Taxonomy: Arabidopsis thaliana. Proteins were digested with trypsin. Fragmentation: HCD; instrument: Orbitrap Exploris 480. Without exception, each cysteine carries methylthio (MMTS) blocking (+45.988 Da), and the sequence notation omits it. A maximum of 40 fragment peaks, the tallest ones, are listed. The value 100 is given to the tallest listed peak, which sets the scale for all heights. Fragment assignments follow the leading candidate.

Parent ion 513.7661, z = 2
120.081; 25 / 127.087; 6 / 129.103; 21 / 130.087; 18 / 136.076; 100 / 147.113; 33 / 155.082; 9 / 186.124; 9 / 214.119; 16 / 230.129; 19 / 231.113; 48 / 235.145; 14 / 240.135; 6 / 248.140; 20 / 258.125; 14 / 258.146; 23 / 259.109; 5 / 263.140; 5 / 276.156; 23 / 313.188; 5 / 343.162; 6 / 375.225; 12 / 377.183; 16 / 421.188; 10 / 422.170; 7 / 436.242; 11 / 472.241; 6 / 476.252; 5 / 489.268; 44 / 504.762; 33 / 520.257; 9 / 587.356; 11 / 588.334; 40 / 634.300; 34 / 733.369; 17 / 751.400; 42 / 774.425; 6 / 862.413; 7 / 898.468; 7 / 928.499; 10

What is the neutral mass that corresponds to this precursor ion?
1025.518 Da, where the mass equals 2 times (m/z − 1.00728).

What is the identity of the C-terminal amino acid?
Lysine, i.e. K.

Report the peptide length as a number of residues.
Peptide length = 8 residues.

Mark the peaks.
y1 +K 147.113
y2 +E 276.156
y3 +V 375.225
y4 +N 489.268
y5 +V 588.334
y6 +Y 751.400
y7 +F 898.468
y1-H2O 129.103
y1-NH3 130.087
y2-H2O 258.146
y4-NH3 472.241
b2-H2O 258.125
b2-NH3 259.109
b3-H2O 421.188
b3-NH3 422.170
b4-H2O 520.257
b5-H2O 634.300
b6-H2O 733.369
b7-H2O 862.413
a2 248.140
prec-H2O++ 504.762
internal VN-CO 186.124
internal VN 214.119
internal YV-CO 235.145
internal YV 263.140
internal VNV 313.188
internal NVE 343.162
internal YVN 377.183
internal YVNV 476.252
F immonium 120.081
Y immonium 136.076

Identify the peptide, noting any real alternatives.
{"QFYVNVEK": 0.99}

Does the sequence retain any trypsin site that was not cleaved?
No, none.

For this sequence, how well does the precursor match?
m/z (calc) = 513.7664; error = -0.5 ppm.

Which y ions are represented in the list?
y1, y2, y3, y4, y5, y6 and y7.

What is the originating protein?
Eukaryotic initiation factor 4A-1 (EIF4A1, P41376), residues 254 to 261; the same sequence is also encoded elsewhere (other genes: 5).